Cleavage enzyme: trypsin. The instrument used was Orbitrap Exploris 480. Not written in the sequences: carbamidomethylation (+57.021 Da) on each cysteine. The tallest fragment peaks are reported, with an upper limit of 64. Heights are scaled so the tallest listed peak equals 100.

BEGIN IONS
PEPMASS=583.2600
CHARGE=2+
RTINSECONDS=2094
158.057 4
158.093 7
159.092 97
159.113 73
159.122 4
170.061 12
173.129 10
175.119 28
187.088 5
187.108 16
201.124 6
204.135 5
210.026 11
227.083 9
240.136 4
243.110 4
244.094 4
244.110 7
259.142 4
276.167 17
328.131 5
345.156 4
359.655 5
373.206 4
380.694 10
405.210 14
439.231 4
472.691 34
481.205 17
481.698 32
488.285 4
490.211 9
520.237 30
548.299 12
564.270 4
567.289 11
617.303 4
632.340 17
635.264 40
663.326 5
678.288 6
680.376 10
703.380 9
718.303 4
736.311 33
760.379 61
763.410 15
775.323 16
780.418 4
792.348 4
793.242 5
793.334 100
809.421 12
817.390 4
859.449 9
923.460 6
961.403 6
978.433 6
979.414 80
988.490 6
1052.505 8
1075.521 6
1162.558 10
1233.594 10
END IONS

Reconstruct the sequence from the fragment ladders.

Charge 2+ and m/z 583.2600 put the neutral mass of the precursor at 1164.505 Da.

y series (read from the C-terminus; start 19.018, water plus a proton):
y1 175.119: +156.101 = R
y2 276.167: +101.048 = T
y3 405.210: +129.043 = E
y4 520.237: +115.027 = D
y5 635.264: +115.027 = a mass that would fit D
y6 736.311: +101.047 = T
y7 793.334: +57.023 = G
y8 979.414: +186.080 = W
Mass difference, last y ion to MH+: 186.10 = tentatively W, or S + V, order unknown

These singly charged ions give only part of the sequence: [gap 186.10]WGT[gap 115.027]DETR.

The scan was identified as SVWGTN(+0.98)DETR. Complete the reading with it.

186.10: SV, 186.100 by calculation
115.027: N(+0.98), 115.027 by calculation
The peptide's calculated mass is 1164.505 Da.

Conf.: 99%
Labelled peaks:
793.334 y7
159.092 immonium W
979.414 y8
159.113 a2
635.264 y5
736.311 y6
481.698 y8-NH3 2+
520.237 y4
175.119 y1
276.167 y2
481.205 y8-H2O 2+
187.108 b2
775.323 y7-H2O
405.210 y3
490.211 y8 2+
244.110 int WG
158.093 y1-NH3
961.403 y8-H2O
359.655 y6-H2O 2+
345.156 int WGT
718.303 y6-H2O
259.142 y2-NH3